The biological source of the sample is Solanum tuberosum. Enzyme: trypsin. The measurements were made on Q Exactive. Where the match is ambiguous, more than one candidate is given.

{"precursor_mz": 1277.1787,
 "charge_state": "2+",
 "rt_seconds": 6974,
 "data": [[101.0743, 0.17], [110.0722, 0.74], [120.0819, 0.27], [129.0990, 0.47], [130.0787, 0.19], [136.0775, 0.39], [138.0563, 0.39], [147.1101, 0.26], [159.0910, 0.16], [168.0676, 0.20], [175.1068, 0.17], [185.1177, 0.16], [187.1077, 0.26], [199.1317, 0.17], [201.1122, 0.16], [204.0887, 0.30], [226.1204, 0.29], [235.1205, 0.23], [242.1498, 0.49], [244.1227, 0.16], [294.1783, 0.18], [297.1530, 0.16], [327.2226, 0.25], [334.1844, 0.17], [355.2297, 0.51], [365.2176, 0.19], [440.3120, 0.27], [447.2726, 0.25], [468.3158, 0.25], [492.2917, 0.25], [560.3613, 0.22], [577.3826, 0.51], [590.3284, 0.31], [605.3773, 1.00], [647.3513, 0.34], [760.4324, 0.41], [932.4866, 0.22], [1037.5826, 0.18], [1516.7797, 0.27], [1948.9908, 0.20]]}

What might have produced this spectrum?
{"AGILLHPTSFPGPYGIGDLGPQAFK": "99%"}

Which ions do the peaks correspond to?
imm H 110.0722
imm F 120.0819
imm Y 136.0775
y1 147.1101
int PQ 226.1204
int HP 235.1205
b3 242.1498
y2 294.1783
int PQA 297.1530
b4 355.2297
y3 365.2176
b5 468.3158
a6 577.3826
y5 590.3284
b6 605.3773
y6 647.3513
y7 760.4324
y9 932.4866
b10 1037.5826
y15 1516.7797
y19 1948.9908